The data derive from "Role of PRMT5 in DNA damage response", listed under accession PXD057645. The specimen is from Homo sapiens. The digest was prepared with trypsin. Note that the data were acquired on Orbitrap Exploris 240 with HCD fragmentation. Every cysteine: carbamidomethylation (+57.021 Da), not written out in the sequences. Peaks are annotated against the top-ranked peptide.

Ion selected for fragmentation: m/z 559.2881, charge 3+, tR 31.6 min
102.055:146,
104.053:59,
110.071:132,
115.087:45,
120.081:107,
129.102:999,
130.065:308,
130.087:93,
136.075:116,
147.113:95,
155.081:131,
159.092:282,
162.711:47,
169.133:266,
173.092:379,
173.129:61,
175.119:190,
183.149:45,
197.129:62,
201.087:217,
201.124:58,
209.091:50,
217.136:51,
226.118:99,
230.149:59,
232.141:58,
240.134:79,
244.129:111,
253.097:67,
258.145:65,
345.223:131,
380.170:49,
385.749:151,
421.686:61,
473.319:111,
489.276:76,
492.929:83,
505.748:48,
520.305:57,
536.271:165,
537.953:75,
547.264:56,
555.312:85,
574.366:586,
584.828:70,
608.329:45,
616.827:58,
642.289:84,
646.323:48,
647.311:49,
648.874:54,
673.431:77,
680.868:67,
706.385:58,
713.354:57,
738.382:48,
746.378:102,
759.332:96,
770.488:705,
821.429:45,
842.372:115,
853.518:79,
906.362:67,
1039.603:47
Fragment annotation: [(175.12, "y(1) +R"), (232.14, "y(2) +G"), (345.22, "y(3) +L"), (473.32, "y(4) +K"), (574.37, "y(5) +T"), (673.43, "y(6) +V"), (770.49, "y(7) +P"), (385.75, "y(7)^2"), (616.83, "y(10)^2 +EWM[+15.9949]"), (680.87, "y(11)^2 +K"), (738.38, "y(12)^2 +D"), (201.09, "b(2) +AE"), (759.33, "b(6)"), (380.17, "b(6)^2"), (906.36, "b(7) +M[+15.9949]"), (1039.60, "y(9)-CH4SO"), (584.83, "y(10)-CH4SO^2"), (648.87, "y(11)-CH4SO^2"), (706.39, "y(12)-CH4SO^2"), (842.37, "b(7)-CH4SO"), (173.09, "a(2)"), (537.95, "p-CH4SO^3"), (169.13, "int(PV-CO)"), (173.13, "int(VT-CO)"), (197.13, "int(PV)"), (201.12, "int(VT)"), (230.15, "int(TK)"), (240.13, "int(KE-H2O)"), (244.13, "int(DK)"), (258.15, "int(KE)"), (102.06, "imm E"), (104.05, "imm M"), (159.09, "imm W")]
What it could be:
#1 AEDKEWM[+15.9949]PVTKLGR	firm, 99%
PTMs: oxidation on M7; Formula: C73H118N20O23S; Error: +1.5 ppm; Explained intensity: 57%; Bonds covered: 11 of 13; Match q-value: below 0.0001; Taxon: Homo sapiens; Neutral mass: 1674.842 Da; Order taken from the database: A1-E2, E5-W6